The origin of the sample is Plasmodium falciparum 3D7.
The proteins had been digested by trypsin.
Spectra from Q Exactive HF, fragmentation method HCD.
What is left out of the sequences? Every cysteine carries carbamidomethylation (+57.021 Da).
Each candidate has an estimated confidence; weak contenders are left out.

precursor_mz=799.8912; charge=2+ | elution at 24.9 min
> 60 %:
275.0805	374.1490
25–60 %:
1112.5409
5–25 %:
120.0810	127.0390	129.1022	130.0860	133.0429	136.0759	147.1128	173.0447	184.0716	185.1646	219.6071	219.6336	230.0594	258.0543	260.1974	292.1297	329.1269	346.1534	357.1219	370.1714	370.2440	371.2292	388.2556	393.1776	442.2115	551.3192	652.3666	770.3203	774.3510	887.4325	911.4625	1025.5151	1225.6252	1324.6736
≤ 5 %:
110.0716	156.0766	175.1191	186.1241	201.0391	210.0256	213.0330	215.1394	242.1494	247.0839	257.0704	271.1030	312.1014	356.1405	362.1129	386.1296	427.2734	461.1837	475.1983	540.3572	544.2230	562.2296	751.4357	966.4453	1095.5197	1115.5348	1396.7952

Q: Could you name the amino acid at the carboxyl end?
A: K, that is, lysine.

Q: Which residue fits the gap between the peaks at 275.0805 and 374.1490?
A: gap=99.0685; residue=valine (V); residue mass=99.0684

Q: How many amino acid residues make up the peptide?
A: Peptide length = 13 residues.

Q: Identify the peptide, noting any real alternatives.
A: CNVISNCVTYQIK, very high, 99%

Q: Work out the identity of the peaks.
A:
y1: 147.1128
y2: 260.1974
y3: 388.2556
y4: 551.3192
y5: 652.3666
y6: 751.4357
y7: 911.4625
y8: 1025.5151
y9: 1112.5409
y10: 1225.6252
b2: 275.0805
b3: 374.1490
y1-18: 129.1022
y1-17: 130.0860
y3-18: 370.2440
y3-17: 371.2292
y9-17: 1095.5197
b2-18: 257.0704
b2-17: 258.0543
b3-18: 356.1405
b3-17: 357.1219
a1: 133.0429
a2: 247.0839
a3: 346.1534
internal-QI: 242.1494
internal-YQ: 292.1297
internal-SNC: 362.1129
internal-TYQ: 393.1776
internal-SNCV: 461.1837
internal-ISNC: 475.1983
immonium Y: 136.0759

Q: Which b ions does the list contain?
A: b2 and b3.